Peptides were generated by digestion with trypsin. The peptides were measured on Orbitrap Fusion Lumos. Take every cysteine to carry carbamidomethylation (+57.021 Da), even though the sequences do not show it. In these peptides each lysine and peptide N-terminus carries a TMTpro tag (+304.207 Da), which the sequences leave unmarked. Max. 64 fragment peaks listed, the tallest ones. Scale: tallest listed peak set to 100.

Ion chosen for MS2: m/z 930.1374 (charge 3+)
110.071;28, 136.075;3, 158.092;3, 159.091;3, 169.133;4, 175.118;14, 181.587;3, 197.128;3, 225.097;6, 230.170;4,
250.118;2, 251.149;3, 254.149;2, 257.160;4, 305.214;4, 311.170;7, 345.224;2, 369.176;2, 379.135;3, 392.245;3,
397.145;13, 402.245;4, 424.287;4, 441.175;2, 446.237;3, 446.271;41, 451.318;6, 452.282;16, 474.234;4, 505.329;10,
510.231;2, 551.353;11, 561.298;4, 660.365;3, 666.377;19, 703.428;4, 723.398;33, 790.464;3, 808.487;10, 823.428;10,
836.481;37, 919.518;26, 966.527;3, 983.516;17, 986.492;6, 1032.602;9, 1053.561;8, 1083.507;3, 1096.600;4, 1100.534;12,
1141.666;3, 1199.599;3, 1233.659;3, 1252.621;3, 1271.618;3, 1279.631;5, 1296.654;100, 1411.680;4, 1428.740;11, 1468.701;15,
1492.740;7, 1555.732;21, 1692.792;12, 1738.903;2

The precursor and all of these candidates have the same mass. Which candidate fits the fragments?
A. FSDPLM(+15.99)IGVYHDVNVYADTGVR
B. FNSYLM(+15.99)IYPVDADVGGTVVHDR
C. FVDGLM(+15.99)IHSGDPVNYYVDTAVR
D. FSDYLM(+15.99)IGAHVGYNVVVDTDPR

Option C: FVDGLM(+15.99)IHSGDPVNYYVDTAVR.

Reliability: 99%
Peaks accounted for: 110.071 Imm-H | 136.075 Imm-Y | 158.092 y1-NH3 | 169.133 internal PV-CO | 175.118 y1 | 197.128 internal PV | 225.097 internal HS | 251.149 internal IH | 257.160 y2-NH3 | 305.214 whole tag | 311.170 internal PVN | 345.224 y3 | 369.176 internal GDPV | 397.145 internal HSGD | 424.287 a1 | 441.175 internal NYY | 446.271 y4 | 452.282 b1 | 474.234 internal PVNY | 551.353 b2 | 561.298 y5 | 660.365 y6 | 666.377 b3 | 723.398 b4 | 808.487 a5 | 823.428 y7 | 836.481 b5 | 919.518 b6-CH4SO | 983.516 b6 | 986.492 y8 | 1032.602 b7-CH4SO | 1083.507 y9-NH3 | 1096.600 b7 | 1100.534 y9 | 1199.599 y10 | 1233.659 b8 | 1279.631 y11-NH3 | 1296.654 y11 | 1411.680 y12 | 1428.740 b11-CH4SO | 1468.701 y13 | 1492.740 b11 | 1555.732 y14 | 1692.792 y15 | 1738.903 b14-CH4SO